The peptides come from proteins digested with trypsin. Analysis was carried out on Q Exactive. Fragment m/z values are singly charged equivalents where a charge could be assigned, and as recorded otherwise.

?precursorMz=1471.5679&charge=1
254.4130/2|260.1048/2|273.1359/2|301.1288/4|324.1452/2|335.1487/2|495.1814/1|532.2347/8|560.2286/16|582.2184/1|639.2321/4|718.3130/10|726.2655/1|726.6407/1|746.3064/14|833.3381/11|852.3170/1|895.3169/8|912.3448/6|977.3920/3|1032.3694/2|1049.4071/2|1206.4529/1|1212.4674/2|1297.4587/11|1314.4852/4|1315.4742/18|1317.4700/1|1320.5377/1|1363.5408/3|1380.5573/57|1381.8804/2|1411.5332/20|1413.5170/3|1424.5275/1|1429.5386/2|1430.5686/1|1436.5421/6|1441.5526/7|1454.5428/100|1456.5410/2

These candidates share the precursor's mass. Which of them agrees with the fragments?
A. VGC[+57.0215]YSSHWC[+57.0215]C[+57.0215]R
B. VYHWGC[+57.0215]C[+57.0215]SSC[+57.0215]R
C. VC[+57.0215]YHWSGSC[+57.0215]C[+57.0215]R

C
A count of matched b and y ions gives 5 for A, 2 for B and 14 for C.

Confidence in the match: secure
Fragment matches:
- 335.1487: y2+
- 495.1814: y3+
- 582.2184: y4+
- 639.2321: y5+
- 726.2655: y6+
- 912.3448: y7+
- 1049.4071: y8+
- 1212.4674: y9+
- 260.1048: b2+
- 560.2286: b4+
- 746.3064: b5+
- 833.3381: b6+
- 977.3920: b8+
- 1297.4587: b10+
- 895.3169: y7-NH3+
- 1032.3694: y8-NH3+
- 532.2347: a4+
- 718.3130: a5+
- 1454.5428: precursor-NH3+
- 273.1359: internal-YH-CO
- 301.1288: internal-YH
- 324.1452: internal-HW